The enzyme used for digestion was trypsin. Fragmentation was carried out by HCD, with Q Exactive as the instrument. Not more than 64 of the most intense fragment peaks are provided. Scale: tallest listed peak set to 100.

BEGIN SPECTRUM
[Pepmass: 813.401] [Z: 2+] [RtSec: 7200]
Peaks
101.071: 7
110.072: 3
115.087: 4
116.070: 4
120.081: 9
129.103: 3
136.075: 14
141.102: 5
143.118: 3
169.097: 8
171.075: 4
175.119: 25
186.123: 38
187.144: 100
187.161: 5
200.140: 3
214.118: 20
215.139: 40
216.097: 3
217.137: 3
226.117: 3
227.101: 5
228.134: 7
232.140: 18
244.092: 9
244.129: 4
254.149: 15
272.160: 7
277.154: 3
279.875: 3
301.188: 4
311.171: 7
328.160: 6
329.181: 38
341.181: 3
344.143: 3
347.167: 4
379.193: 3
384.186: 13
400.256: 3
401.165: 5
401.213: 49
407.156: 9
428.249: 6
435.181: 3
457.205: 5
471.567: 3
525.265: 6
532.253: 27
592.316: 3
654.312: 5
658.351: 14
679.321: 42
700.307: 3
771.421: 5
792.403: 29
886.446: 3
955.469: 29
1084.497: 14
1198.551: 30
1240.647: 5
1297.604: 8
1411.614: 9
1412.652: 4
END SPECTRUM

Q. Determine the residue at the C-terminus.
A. R, that is, arginine.

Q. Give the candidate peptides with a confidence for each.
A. TLNVNEYIFMPER
Confidence in the match: very high

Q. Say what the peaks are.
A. y1 +R (175.119); y3 +PE (401.213); y4 +M (532.253); y5 +F (679.321); y6 +I (792.403); y7 +Y (955.469); y9 +NE (1198.551); b2 +TL (215.139); b3 +N (329.181); b4 +V (428.249); y3-NH3 (384.186); b3-H2O (311.171); b5-NH3 (525.265); b6-NH3 (654.312); a2 (187.144); a3 (301.188); a4 (400.256); int(NV-CO) (186.123); int(LN-CO) (200.140); int(NV) (214.118); int(NE-CO) (216.097); int(PE) (227.101); int(LN) (228.134); int(NE) (244.092); int(YI) (277.154); int(NVN) (328.160); int(NEY) (407.156); int(NVNE) (457.205); imm F (120.081); imm Y (136.075)

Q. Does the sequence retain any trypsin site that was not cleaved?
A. No.

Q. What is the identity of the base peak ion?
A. That's a2 at m/z 187.144, in other words the first 2 residues (TL), charge 1+, minus CO.